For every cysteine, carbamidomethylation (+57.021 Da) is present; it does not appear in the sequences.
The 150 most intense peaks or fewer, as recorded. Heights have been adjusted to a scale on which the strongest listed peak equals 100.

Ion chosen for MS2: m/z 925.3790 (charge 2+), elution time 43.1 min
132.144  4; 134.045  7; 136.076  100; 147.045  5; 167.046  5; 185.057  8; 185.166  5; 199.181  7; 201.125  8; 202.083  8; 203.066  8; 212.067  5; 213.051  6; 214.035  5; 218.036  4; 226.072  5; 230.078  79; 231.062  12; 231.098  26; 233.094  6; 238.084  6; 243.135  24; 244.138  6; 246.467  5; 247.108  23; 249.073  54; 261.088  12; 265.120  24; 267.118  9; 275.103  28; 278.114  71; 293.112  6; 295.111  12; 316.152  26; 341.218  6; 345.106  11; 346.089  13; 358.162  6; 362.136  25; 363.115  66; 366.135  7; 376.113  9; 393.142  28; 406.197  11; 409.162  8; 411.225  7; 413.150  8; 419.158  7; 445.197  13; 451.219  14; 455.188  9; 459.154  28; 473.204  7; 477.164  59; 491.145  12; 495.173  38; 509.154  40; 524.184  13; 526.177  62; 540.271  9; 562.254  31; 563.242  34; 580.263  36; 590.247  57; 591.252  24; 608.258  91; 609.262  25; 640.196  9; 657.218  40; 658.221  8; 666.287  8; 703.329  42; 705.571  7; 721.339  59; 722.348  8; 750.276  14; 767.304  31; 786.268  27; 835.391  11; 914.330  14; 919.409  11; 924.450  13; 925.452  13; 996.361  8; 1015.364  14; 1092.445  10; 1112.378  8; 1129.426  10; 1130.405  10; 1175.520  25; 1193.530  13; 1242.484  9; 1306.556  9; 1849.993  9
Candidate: EYSDIINTQEMYNDD
Match confidence: 0.99
Theoretical neutral mass: 1848.7360 Da
Intensity explained: 73%
Protein's organism: Homo sapiens
Measured neutral mass: 1848.743 Da
Order not fixed by the main ion series: E1-Y2, S3-D4
Fragment ions:
y1 134.05
immonium Y 136.08
int SD-H2O 185.06
int ND-CO 202.08
int SD 203.07
int ND 230.08
y2-H2O 231.06
y2 249.07
a2 265.12
int MY-CO 267.12
b2-H2O 275.10
int YN 278.11
b2 293.11
int MY 295.11
int SDI 316.15
int IIN 341.22
y3-H2O 345.11
y3-NH3 346.09
b3-H2O 362.14
y3 363.12
int YND 393.14
b4-H2O 477.16
b4 495.17
y4-NH3 509.15
int MYND 524.18
y4 526.18
a5 580.26
b5-H2O 590.25
b5-H2O isotope 591.25
b5 608.26
b5 isotope 609.26
y5-NH3 640.20
y5 657.22
y5 isotope 658.22
b6-H2O 703.33
b6 721.34
b6 isotope 722.35
y6 786.27
b7 835.39
y7 914.33
b8-NH3 919.41
y8 1015.36
y9-NH3 1112.38
y9 1129.43
b10-H2O 1175.52
b10 1193.53
y10 1242.48
b11-H2O 1306.56

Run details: Material from Homo sapiens was analysed. Spectra were acquired by HCD fragmentation.